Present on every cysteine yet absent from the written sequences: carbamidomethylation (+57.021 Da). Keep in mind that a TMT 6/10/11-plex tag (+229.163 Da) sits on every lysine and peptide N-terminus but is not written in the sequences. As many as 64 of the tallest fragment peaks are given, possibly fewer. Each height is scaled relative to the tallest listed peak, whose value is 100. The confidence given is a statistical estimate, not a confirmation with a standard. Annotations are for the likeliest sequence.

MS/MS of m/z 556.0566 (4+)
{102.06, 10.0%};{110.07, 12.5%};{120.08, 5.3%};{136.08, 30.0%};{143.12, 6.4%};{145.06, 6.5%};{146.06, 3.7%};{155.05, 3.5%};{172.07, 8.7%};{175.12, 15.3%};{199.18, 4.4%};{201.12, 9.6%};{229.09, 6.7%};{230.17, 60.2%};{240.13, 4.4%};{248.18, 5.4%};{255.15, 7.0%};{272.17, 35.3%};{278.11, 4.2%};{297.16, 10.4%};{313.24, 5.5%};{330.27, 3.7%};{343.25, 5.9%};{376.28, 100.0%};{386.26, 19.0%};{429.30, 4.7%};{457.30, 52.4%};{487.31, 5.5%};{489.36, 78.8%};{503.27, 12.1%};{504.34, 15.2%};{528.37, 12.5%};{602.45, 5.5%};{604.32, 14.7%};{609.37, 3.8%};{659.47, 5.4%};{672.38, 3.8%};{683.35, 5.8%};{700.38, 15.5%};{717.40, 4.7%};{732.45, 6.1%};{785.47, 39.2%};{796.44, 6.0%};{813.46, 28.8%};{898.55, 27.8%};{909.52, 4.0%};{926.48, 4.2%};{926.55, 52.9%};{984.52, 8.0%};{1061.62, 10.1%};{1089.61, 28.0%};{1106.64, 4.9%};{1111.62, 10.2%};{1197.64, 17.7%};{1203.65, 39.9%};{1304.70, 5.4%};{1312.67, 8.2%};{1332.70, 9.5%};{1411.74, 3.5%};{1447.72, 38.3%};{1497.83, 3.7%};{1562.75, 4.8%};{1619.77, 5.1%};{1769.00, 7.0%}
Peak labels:
ion	m/z
y1	376.28
y2	489.36
y3	602.45
y4	659.47
b4	700.38
b5	813.46
b6	926.55
b7	1089.61
b8	1203.65
b9	1332.70
b10	1447.72
b11	1562.75
b12	1619.77
b4-NH3	683.35
b5-NH3	796.44
b6-NH3	909.52
a4	672.38
a5	785.47
a6	898.55
a7	1061.62
a9	1304.70
internal YN	278.11
imm(E)	102.06
imm(Y)	136.08
cleaved tag	230.17
First choice: RGPCIIYNEDN[+0.9840]GIIK
Assignment confidence: 98%
Also possible: none close
Modifications: deamidation on N11; Monoisotopic mass: 2220.1978 Da; Explained intensity: 62%; Bonds covered: 11 of 14; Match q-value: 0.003; Protein's organism: Homo sapiens; Neutral mass: 2220.197 Da

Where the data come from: Taxonomy: Homo sapiens. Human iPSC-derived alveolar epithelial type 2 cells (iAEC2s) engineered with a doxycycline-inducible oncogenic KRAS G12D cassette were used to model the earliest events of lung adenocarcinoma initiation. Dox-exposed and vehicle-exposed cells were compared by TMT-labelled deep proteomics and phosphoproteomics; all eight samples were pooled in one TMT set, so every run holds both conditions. Experimental condition: strain: iPSC line with NKX2-1 GFP and SFTPC tdTomato reporters; material: iPSC-derived alveolar epithelial type 2 cells; genotype: doxycycline-inducible KRAS G12D in AAVS1; extract: whole proteome; tmt mix: doxycycline vs vehicle. The proteins underwent trypsin digestion. These spectra were measured on Q Exactive HF-X. Where isotope peaks gave a fragment's charge, it was converted to its singly charged m/z.